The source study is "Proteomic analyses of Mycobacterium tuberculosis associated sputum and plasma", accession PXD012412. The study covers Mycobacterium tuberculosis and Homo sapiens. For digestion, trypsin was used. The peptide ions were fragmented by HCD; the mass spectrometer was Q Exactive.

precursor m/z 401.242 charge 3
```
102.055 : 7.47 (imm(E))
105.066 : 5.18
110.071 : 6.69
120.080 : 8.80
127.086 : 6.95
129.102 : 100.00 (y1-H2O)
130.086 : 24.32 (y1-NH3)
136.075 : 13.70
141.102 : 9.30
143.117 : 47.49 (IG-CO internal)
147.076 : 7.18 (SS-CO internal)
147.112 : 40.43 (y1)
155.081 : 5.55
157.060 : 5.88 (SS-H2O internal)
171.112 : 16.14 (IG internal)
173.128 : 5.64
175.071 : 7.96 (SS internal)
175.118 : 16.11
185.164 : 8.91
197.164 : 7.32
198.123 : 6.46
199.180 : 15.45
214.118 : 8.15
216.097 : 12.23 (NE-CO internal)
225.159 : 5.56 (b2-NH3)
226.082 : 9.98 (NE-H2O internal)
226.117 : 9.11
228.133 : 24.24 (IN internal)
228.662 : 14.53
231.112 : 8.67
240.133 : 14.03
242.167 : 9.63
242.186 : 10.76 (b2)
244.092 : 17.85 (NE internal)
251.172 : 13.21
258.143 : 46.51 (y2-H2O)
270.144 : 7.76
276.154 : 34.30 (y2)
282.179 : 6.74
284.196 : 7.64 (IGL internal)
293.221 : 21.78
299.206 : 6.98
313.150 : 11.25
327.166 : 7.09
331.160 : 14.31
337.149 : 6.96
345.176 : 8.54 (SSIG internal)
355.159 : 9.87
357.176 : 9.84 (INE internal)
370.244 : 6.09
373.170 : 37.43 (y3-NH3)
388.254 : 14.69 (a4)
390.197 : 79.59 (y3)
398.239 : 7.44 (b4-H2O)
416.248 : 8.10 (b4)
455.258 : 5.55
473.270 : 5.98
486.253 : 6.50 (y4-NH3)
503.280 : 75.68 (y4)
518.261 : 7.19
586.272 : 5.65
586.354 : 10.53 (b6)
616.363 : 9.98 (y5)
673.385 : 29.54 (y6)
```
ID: LKSSIGLINEK - high
Intensity explained: 70%
From protein: BPI fold-containing family B member 1 (BPIFB1, Q8TDL5)
Residues: 317-327
Measured neutral mass: 1200.704 Da